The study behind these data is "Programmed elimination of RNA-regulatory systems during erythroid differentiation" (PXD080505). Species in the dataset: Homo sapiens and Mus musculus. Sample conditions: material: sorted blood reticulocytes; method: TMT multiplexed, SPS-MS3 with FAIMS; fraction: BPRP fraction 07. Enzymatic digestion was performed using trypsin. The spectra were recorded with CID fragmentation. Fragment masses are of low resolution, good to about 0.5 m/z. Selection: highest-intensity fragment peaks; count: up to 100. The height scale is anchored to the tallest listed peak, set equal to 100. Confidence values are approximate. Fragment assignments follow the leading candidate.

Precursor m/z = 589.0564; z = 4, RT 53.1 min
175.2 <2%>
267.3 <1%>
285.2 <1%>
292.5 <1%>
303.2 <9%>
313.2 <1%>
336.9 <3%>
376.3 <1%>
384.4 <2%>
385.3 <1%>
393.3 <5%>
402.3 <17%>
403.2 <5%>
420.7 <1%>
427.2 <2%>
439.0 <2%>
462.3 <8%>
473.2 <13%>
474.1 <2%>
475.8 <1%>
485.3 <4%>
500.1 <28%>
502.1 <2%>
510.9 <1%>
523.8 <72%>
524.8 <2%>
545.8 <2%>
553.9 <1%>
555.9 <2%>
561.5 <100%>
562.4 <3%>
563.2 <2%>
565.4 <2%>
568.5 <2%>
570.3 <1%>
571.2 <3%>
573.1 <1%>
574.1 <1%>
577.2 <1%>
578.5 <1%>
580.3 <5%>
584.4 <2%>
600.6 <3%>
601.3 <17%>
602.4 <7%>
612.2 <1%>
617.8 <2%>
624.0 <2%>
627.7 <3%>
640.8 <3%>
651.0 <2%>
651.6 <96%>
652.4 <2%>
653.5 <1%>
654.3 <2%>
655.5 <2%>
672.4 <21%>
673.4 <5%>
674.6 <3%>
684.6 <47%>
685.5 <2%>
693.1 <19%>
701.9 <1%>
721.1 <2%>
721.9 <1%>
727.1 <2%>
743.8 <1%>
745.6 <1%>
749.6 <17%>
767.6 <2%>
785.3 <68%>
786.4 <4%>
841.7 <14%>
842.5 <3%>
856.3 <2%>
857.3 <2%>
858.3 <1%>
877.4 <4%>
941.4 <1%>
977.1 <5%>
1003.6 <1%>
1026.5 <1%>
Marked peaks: 303.2 [y2 +QR]; 402.3 [y3 +V]; 473.2 [y4 +A]; 601.3 [y5 +Q]; 672.4 [y6 +A]; 336.9 [y6++]; 393.3 [y7++ +L]; 485.3 [y9++ +LA]; 693.1 [b11++]; 749.6 [b12++ +L]; 841.7 [b14++ +AL]; 785.3 [y7 or b13++]; 403.2 [y3 13C]; 474.1 [y4 13C]; 602.4 [y5 13C]; 673.4 [y6 13C]
ID: (tmt)-C(cam)THWAEGGQGALALAQAVQR
Assignment confidence: very high
Theoretical neutral mass: 2352.1960 Da; Precursor mass error: +0.2 ppm; Bonds covered: 8 of 19; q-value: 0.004; Taxon: Mus musculus; Precursor neutral mass: 2352.196 Da